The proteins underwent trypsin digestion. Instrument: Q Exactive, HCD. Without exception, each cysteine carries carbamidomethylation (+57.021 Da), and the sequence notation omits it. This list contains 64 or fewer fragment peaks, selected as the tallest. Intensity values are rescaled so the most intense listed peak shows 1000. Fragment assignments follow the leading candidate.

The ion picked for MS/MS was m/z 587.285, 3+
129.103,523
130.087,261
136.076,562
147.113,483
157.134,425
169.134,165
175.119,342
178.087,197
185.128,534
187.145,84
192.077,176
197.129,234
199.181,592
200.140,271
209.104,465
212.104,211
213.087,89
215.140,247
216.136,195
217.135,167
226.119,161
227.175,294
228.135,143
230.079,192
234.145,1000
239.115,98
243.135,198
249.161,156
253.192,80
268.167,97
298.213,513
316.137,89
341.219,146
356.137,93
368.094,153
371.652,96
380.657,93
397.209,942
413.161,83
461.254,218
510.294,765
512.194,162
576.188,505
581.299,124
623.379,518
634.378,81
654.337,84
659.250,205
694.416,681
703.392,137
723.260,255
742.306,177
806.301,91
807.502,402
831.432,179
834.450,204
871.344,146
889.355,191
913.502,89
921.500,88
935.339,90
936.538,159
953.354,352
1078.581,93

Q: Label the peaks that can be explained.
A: 147.113 (y(1)), 234.145 (y(2)), 397.209 (y(3)), 510.294 (y(4)), 623.379 (y(5)), 694.416 (y(6)), 807.502 (y(7)), 936.538 (y(8)), 209.104 (b(2)), 356.137 (b(3)), 413.161 (b(4)), 576.188 (b(5)), 723.260 (b(6)), 953.354 (b(8)), 129.103 (y(1)-H2O), 130.087 (y(1)-NH3), 216.136 (y(2)-H2O), 512.194 (b(5)-CH4SO), 806.301 (b(7)-H2O), 889.355 (b(8)-CH4SO), 935.339 (b(8)-H2O), 157.134 (internal-LA-CO), 185.128 (internal-LA), 199.181 (internal-IL-CO), 215.140 (internal-EL-CO), 227.175 (internal-IL), 243.135 (internal-EL), 298.213 (internal-LAI), 368.094 (internal-M(ox)GM(diox)), 136.076 (imm Y)

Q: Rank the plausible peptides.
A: AHM(ox)GM(diox)FTELAILYSK
Assignment confidence: probable